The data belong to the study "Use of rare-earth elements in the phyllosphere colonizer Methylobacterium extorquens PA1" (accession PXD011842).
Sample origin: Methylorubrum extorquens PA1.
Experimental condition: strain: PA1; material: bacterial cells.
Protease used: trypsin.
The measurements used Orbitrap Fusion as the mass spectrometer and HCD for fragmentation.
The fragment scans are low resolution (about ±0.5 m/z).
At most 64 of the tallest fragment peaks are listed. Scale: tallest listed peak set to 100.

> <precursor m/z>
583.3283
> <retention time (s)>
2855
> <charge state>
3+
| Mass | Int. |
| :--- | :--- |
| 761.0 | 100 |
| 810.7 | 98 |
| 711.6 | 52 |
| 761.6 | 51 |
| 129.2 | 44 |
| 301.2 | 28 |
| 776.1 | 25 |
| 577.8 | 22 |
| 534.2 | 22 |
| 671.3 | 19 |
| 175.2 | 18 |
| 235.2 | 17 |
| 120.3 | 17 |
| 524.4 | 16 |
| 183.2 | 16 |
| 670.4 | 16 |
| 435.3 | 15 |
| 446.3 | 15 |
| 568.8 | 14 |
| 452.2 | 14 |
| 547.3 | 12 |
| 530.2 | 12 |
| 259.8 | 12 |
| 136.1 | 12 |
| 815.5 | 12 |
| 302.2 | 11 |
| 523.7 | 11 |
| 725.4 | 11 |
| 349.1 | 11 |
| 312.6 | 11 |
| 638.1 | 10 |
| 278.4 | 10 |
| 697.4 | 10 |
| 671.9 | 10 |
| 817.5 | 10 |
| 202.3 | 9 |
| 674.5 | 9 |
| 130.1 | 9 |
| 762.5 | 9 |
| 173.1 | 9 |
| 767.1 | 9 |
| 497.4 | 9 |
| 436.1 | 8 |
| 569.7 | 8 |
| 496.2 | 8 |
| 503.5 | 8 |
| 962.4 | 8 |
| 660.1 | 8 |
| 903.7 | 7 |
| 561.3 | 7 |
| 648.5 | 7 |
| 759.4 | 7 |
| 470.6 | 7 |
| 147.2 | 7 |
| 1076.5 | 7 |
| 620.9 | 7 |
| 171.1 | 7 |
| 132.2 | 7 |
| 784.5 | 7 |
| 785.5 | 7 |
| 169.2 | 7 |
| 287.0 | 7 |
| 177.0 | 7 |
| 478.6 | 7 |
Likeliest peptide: KVVFLDRESLDATVR
Reliability: 0.99
Other contenders: none
PTMs: none | Theoretical neutral mass: 1746.9628 Da | Backbone bonds with an ion: 10 of 14 | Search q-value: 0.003 | Observed mass: 1746.963 Da | Order not fixed by the main ion series: L5-D6, E8-S9, A12-V14
Peak assignments:
y13++ 761.0
y14++ 810.7
y12++ 711.6
y1+ 175.2
imm. F 120.3
y4+ 446.3
y9++ 523.7
y11++ 638.1
y6+ 674.5
y5+ 561.3
b7+++ 287.0